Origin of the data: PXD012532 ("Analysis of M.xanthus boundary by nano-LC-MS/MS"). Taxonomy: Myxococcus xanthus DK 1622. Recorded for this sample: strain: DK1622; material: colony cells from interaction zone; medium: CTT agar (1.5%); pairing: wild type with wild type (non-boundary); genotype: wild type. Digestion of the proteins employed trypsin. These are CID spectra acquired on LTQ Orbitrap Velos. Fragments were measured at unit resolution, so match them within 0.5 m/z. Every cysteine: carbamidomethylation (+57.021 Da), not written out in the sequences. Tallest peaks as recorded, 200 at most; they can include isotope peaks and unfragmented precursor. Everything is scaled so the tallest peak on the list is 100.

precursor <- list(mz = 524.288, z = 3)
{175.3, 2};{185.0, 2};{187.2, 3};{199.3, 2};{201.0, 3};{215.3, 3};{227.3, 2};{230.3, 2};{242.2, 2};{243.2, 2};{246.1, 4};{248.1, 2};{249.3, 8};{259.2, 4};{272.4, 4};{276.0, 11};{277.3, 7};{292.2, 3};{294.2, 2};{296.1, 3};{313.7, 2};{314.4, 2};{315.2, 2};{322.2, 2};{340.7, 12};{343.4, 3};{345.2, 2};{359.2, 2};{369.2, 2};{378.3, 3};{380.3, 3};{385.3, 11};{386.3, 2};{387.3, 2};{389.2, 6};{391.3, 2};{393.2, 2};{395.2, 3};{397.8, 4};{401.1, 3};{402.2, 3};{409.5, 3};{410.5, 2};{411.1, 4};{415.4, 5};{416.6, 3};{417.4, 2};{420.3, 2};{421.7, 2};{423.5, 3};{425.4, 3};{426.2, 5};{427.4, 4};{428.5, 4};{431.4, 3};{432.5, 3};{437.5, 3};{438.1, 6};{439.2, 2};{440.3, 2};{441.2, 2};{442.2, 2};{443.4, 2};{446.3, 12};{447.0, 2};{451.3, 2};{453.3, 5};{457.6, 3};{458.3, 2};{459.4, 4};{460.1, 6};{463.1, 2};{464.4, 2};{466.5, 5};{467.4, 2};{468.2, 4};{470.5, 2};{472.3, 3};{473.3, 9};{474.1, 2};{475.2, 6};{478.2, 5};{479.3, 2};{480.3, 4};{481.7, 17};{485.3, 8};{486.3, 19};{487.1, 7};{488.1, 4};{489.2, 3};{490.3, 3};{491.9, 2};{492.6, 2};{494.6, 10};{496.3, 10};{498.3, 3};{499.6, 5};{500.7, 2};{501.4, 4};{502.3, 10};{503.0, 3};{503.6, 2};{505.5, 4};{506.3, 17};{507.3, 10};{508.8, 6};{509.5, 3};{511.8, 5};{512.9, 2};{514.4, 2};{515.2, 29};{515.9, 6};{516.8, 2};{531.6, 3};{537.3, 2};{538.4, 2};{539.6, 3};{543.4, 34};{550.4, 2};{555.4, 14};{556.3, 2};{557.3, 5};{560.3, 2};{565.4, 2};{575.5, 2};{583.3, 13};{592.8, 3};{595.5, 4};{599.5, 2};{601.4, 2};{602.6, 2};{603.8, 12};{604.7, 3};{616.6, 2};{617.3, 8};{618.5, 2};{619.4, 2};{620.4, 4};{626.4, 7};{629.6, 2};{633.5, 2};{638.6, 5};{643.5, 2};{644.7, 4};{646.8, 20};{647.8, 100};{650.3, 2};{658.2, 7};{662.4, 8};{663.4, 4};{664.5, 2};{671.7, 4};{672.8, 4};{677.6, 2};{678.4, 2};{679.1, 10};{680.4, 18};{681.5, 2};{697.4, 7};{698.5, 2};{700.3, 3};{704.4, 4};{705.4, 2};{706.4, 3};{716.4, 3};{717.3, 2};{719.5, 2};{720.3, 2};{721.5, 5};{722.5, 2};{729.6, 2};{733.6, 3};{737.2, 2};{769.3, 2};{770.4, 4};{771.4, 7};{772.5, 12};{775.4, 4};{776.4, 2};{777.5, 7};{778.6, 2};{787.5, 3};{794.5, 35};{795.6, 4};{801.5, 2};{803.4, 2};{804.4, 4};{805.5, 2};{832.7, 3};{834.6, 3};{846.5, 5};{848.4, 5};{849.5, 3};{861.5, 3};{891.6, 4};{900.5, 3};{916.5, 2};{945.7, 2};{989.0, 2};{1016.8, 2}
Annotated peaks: y5 555.4, y6 626.4, y7 697.4, y8 794.5, y9 891.6, y9²⁺ 446.3, y10²⁺ 494.6, y11²⁺ 543.4, y14²⁺ 679.1, b5 486.3, b6 583.3, b7 680.4, b10²⁺ 473.3, b7-H2O 662.4, b5 M+1 487.1, y5 M+1 556.3, b7 M+1 681.5, y7 M+1 698.5, y8 M+1 795.6
Proposed peptide: LTGDVPPPPAAPPDVK
Confidence: 0.99
Competing matches: none found
Modifications: none; Theoretical neutral mass: 1569.8403 Da; Bond coverage: 8 of 15; Species: Myxococcus xanthus; Observed mass: 1569.842 Da; Stretches of unproven order: L1-T2, G3-V5, P12-K16